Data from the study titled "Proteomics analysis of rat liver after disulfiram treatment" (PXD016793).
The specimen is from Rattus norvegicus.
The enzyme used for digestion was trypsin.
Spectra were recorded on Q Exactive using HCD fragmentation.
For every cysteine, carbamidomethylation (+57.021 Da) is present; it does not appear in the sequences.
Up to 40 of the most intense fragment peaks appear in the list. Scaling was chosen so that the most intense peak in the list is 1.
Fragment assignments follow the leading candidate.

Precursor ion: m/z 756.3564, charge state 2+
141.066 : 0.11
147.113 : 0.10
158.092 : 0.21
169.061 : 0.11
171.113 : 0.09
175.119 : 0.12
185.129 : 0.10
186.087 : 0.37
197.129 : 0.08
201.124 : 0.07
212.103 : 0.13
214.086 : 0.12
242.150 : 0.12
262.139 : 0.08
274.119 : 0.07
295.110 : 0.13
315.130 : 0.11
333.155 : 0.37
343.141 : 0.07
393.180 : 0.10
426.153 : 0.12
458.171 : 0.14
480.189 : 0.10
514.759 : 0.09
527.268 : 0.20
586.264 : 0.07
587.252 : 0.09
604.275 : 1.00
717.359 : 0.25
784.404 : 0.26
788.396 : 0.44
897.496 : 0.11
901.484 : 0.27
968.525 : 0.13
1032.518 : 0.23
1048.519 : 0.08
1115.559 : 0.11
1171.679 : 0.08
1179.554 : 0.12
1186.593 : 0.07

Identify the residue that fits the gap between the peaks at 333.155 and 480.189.
Taking the difference yields 147.034, in agreement with methionine (M) with oxidation, residue mass 147.035.

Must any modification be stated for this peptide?
Yes. Present: oxidation on M4.

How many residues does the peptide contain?
13 amino acid residues.

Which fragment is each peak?
147.113 = y1, 158.092 = a2, 169.061 = b2-NH3, 185.129 = internal IA, 186.087 = b2, 212.103 = internal PN, 262.139 = y2, 295.110 = internal FM(ox), 333.155 = b3, 343.141 = internal PNM, 393.180 = y3, 426.153 = internal FM(ox)M, 458.171 = internal PNMD, 480.189 = b4, 586.264 = y5-H2O, 587.252 = y5-NH3, 604.275 = y5, 717.359 = y6, 788.396 = y7, 901.484 = y8, 1032.518 = y9, 1115.559 = y10-CH4SO, 1179.554 = y10

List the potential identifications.
NAFM(ox)MIALPNMDK
Estimated probability: 0.95
Other contenders: NAFMM(ox)IALPNMDK, 0.05
Too few site-determining ions to place the modification firmly.

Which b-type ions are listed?
b2, b3 and b4.

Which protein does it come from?
Kynurenine 3-monooxygenase (Kmo, O88867), residues 219 to 231.